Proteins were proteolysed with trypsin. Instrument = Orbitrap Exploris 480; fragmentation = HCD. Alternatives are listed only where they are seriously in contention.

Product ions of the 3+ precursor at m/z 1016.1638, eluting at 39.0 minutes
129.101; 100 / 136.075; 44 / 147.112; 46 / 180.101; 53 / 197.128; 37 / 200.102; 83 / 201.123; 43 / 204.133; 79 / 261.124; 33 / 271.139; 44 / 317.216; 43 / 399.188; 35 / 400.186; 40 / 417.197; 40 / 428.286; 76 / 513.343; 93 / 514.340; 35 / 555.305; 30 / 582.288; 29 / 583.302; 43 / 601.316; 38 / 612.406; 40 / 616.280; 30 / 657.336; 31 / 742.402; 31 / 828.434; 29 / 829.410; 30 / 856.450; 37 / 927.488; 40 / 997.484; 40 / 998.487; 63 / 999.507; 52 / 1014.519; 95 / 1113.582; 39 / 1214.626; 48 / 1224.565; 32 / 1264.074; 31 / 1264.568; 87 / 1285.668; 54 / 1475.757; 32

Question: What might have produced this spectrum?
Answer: AQAETVGDNYDKIEQVATVSANNDPVIGK (probable)

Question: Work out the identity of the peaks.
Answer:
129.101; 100 y1-18 / 136.075; 44 imm Y / 147.112; 46 y1 / 180.101; 53 ? / 197.128; 37 int. PV / 200.102; 83 b2 / 201.123; 43 int. TV / 204.133; 79 y2 / 261.124; 33 ? / 271.139; 44 b3 / 317.216; 43 y3 / 399.188; 35 ? / 400.186; 40 b4 / 417.197; 40 ? / 428.286; 76 ? / 513.343; 93 y5 / 514.340; 35 ? / 555.305; 30 ? / 582.288; 29 b6-18 / 583.302; 43 ? / 601.316; 38 ? / 612.406; 40 ? / 616.280; 30 ? / 657.336; 31 ? / 742.402; 31 y7 / 828.434; 29 ? / 829.410; 30 ? / 856.450; 37 y8 / 927.488; 40 y9 / 997.484; 40 y10-17 / 998.487; 63 ? / 999.507; 52 y19^2 / 1014.519; 95 y10 / 1113.582; 39 y11 / 1214.626; 48 y12 / 1224.565; 32 ? / 1264.074; 31 ? / 1264.568; 87 ? / 1285.668; 54 y13 / 1475.757; 32 ?

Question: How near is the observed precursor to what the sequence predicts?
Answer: The m/z calculates to 1016.1703, so the error is -6.4 ppm.

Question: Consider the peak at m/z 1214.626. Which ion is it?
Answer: For m/z 1214.626, the assignment is y12: the last 12 residues (TVSANNDPVIGK), charge 1+.